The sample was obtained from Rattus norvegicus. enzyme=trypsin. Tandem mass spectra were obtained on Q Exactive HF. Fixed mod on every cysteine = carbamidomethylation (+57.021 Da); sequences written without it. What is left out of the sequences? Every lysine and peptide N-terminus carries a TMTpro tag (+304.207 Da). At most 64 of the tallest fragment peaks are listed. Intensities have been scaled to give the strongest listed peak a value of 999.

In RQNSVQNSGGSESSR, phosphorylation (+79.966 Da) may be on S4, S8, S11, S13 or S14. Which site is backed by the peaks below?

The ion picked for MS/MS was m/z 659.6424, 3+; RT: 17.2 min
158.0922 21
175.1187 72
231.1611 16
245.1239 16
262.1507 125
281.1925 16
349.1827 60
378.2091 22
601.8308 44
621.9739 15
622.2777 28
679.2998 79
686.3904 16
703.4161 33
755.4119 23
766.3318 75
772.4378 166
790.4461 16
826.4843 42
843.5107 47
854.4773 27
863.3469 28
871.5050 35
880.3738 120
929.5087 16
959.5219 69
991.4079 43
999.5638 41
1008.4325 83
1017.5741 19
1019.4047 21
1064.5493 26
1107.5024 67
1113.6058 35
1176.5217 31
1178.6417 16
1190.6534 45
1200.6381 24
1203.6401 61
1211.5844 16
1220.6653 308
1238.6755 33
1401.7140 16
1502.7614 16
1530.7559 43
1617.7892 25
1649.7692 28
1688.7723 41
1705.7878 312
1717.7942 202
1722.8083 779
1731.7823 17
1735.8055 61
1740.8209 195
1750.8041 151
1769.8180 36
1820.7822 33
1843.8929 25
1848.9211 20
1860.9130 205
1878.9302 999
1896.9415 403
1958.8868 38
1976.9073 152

ion(s): y8 at 766.3318, y9 at 880.3738 and y10 at 1008.4325 | fits: S4 | does not fit: S8. Fits S4, not S11: y7 at 679.2998, y9 at 880.3738 and y10 at 1008.4325. When tested against y7 at 679.2998, y9 at 880.3738 and y10 at 1008.4325, the placement at S4 holds and the placement at S13 does not. RQNS(ph)VQNSGGSESSR, with S4 as the site.

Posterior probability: 0.99
Peak assignments: 158.09 = y1-NH3; 175.12 = y1; 231.16 = b1 2+; 245.12 = y2-NH3; 262.15 = y2; 349.18 = y3; 622.28 = y6; 679.30 = y7; 686.39 = b3-NH3; 703.42 = b3; 766.33 = y8; 772.44 = b4-H3PO4; 863.35 = y9-NH3; 871.51 = b5-H3PO4; 880.37 = y9; 991.41 = y10-NH3; 999.56 = b6-H3PO4; 1008.43 = y10; 1107.50 = y11; 1113.61 = b7-H3PO4; 1176.52 = y12-H3PO4; 1200.64 = b8-H3PO4; 1211.58 = b7; 1401.71 = b11-H3PO4; 1530.76 = b12-H3PO4; 1617.79 = b13-H3PO4; 1976.91 = parent